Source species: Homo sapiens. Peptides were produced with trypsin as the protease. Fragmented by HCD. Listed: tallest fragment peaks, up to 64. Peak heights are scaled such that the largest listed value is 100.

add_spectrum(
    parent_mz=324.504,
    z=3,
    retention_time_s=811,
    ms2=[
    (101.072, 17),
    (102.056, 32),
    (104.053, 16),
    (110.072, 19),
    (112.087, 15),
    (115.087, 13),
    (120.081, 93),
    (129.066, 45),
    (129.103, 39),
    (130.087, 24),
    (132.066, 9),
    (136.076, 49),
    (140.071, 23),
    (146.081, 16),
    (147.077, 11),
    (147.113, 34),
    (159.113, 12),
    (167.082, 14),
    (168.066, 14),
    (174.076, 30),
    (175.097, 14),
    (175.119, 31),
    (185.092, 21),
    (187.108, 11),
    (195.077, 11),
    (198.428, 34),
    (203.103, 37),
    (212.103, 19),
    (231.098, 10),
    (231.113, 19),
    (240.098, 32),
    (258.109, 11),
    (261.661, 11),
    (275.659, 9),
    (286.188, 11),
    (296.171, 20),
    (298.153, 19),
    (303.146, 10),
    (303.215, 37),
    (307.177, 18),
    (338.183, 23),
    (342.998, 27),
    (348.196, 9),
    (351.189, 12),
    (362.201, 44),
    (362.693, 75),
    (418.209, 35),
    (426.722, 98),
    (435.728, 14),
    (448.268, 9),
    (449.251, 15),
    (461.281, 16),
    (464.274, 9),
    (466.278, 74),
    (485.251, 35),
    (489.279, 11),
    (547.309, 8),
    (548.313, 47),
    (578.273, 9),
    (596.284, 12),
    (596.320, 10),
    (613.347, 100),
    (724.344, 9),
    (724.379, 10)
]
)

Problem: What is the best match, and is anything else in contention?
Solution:
  TEQFYRK, probability 0.99

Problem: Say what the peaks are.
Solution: 101.072 (immonium Q), 102.056 (immonium E), 112.087 (immonium R-NH3), 120.081 (immonium F), 129.103 (y1-H2O), 130.087 (y1-NH3), 136.076 (immonium Y), 147.113 (y1), 203.103 (a2), 231.098 (b2), 240.098 (int EQ-H2O), 258.109 (int EQ), 286.188 (y2-NH3), 303.215 (y2), 307.177 (y4++), 362.693 (y5-NH3++), 426.722 (y6-H2O++), 435.728 (y6++), 448.268 (y3-H2O), 449.251 (y3-NH3), 466.278 (y3), 596.320 (y4-NH3), 613.347 (y4), 724.379 (y5-NH3)

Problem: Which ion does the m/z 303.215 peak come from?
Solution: Assignment for m/z 303.215: y2, i.e. the last 2 residues (RK), charge 1+.

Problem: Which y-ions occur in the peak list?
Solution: y1, y2, y3, y4 and y6.